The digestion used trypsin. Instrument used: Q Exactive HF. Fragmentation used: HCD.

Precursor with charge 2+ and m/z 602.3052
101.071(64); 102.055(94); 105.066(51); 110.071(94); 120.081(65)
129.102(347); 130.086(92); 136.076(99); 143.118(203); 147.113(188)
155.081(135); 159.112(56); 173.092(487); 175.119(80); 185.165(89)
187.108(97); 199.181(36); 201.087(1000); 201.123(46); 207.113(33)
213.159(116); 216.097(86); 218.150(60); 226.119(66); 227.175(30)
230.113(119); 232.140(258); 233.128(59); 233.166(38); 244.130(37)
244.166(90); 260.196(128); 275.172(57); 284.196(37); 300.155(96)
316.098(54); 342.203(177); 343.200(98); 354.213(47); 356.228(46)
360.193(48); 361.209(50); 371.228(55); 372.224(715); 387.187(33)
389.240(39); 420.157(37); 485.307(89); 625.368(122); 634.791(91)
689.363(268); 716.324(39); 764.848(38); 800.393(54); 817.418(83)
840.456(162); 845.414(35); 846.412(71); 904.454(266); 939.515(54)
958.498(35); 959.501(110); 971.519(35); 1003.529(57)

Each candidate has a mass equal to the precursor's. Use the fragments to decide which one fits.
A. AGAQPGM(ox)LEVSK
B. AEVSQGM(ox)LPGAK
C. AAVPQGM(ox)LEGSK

B
Matches (b and y ions) = 1 for A, 12 for B and 1 for C.

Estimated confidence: high, 99%
Labelled peaks: y(1) at 147.113 | y(2) at 218.150 | y(3) at 275.172 | y(4) at 372.224 | y(5) at 485.307 | y(7) at 689.363 | y(8) at 817.418 | y(9) at 904.454 | y(10) at 1003.529 | b(2) at 201.087 | b(3) at 300.155 | b(4) at 387.187 | y(1)-H2O at 129.102 | y(1)-NH3 at 130.086 | y(2)-NH3 at 201.123 | y(4)-H2O at 354.213 | y(7)-CH4SO at 625.368 | y(8)-NH3 at 800.393 | y(9)-CH4SO at 840.456 | a(2) at 173.092 | int(PG) at 155.081 | int(VS-CO) at 159.112 | int(VS) at 187.108 | int(SQ) at 216.097 | int(PGA) at 226.119 | int(SQGM(ox)) at 420.157 | immonium Q at 101.071 | immonium E at 102.055